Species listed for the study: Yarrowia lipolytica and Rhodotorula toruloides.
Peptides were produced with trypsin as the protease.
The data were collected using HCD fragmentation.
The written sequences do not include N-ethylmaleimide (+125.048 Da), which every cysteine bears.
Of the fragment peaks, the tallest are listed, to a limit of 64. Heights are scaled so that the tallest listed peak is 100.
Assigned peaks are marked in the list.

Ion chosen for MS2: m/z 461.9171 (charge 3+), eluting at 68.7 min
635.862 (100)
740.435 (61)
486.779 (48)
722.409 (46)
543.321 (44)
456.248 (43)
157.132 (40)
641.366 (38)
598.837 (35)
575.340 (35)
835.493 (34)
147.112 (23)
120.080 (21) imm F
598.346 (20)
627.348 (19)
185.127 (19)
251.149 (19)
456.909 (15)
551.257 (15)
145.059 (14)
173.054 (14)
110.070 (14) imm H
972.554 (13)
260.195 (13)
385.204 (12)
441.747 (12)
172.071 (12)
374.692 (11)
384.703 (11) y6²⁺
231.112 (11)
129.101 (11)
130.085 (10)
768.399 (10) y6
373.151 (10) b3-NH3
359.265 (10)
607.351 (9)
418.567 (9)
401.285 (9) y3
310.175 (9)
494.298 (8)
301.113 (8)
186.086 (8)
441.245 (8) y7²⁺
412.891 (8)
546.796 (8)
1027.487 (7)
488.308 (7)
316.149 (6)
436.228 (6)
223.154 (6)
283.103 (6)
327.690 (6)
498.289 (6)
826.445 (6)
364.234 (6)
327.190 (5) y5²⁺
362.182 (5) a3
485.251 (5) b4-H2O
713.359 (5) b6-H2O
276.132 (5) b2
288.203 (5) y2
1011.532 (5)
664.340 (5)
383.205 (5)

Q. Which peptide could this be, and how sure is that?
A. QFNLIDDHLLR (prob. 99%)

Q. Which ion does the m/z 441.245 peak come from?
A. The peak at m/z 441.245 belongs to y7²⁺, i.e. the last 7 residues (IDDHLLR), charge 2+.

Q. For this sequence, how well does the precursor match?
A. The error is -0.8 ppm relative to the theoretical m/z of 461.9175.

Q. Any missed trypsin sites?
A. No site was missed.

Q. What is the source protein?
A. 1,4-alpha-glucan-branching enzyme (RHTO0S_14e02432g, A0A061BHI1, Rhodotorula toruloides), residues 562 to 572 (not unique: other genes encoding it, 2).